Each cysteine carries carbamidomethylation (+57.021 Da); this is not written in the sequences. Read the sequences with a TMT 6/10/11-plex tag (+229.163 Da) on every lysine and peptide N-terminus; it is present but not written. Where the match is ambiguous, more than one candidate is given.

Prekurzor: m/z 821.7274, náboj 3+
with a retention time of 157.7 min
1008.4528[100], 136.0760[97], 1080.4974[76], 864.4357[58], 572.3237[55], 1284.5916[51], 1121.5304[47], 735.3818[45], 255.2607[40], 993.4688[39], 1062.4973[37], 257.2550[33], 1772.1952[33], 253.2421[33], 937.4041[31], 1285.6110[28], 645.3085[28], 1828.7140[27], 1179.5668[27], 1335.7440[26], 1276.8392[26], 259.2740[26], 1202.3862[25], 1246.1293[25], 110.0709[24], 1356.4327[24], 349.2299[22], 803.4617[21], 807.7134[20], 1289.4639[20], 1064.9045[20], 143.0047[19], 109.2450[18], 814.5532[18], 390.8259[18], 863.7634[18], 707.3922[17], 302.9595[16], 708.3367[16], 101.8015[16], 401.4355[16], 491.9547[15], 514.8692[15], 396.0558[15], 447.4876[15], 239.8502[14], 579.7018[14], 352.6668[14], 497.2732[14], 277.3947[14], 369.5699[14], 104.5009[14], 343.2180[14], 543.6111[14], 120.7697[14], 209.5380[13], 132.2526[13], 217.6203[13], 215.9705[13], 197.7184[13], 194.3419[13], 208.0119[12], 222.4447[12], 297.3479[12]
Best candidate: IDNYEESVYIAYEHEGFR - 0.99
Modifications: only the fixed ones
Precursor mass error: +0.4 ppm
Explained intensity: 44%
Fragment matches: y5 at 645.3085; y7 at 937.4041; y8 at 1008.4528; y9 at 1121.5304; y10 at 1284.5916; b3 at 572.3237; b4 at 735.3818; b5 at 864.4357; b6 at 993.4688; b7 at 1080.4974; b8 at 1179.5668; b7-H2O at 1062.4973; a4 at 707.3922; H immonium at 110.0709; Y immonium at 136.0760

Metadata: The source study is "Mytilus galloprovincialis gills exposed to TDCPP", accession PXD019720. Source organism: Mytilus galloprovincialis. Experimental condition: run type: fraction series; material: gills; mixed conditions: control, solvent control (acetone) and TDCPP 10 µg/L at 7 and 28 days; extract: high pH reversed-phase peptide fraction; fraction: fraction 4. Cleaved with trypsin. Data acquired on LTQ Orbitrap Elite.